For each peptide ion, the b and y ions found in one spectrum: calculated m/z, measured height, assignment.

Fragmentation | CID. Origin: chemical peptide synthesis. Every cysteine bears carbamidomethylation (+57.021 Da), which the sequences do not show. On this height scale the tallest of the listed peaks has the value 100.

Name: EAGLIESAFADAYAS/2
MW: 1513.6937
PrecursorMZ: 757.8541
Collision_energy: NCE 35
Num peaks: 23
258.11 2 b(3)
340.15 16 y(3)
371.19 13 b(4)
411.19 12 y(4)
484.28 37 b(5)
526.21 28 y(5)
597.25 71 y(6)
613.32 46 b(6)
700.35 28 b(7)
744.32 46 y(7)
771.39 49 b(8)
815.36 15 y(8)
902.39 39 y(9)
918.46 65 b(9)
989.49 69 b(10)
1031.43 42 y(10)
1104.52 34 b(11)
1144.52 19 y(11)
1175.56 100 b(12)
1257.60 2 y(12)
1314.62 2 y(13)
1338.62 82 b(13)
1409.66 1 b(14)

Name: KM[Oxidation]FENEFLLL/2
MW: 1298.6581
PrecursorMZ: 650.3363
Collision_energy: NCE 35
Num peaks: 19
245.19 10 y(2)
276.14 1 b(2)
358.27 1 y(3)
398.17 1 b(6)²⁺
423.21 1 b(3)
471.70 1 b(7)²⁺
505.34 3 y(4)
528.25 26 b(8)²⁺
552.25 4 b(4)
584.79 100 b(9)²⁺
634.38 1 y(5)
666.29 1 b(5)
748.42 1 y(6)
795.33 4 b(6)
877.47 1 y(7)
942.40 5 b(7)
1024.54 2 y(8)
1055.49 32 b(8)
1168.57 3 b(9)

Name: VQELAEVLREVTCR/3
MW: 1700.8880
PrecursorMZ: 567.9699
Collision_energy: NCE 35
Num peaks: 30
175.12 1 y(1)
228.13 8 b(2)
268.14 1 y(4)²⁺
335.15 1 y(2)
357.18 3 b(3)
410.71 1 y(6)²⁺
436.20 2 y(3)
467.25 1 y(7)²⁺
470.26 1 b(4)
516.78 2 y(8)²⁺
519.80 1 b(9)²⁺
535.27 3 y(4)
541.30 1 b(5)
581.31 2 y(9)²⁺
584.32 1 b(10)²⁺
616.82 7 y(10)²⁺
633.86 1 b(11)²⁺
664.31 1 y(5)
670.34 1 b(6)
673.37 17 y(11)²⁺
684.38 1 b(12)²⁺
737.89 100 y(12)²⁺
764.40 1 b(13)²⁺
769.41 1 b(7)
801.92 7 y(13)²⁺
820.41 1 y(6)
882.49 1 b(8)
1038.59 1 b(9)
1167.64 1 b(10)
1266.71 1 b(11)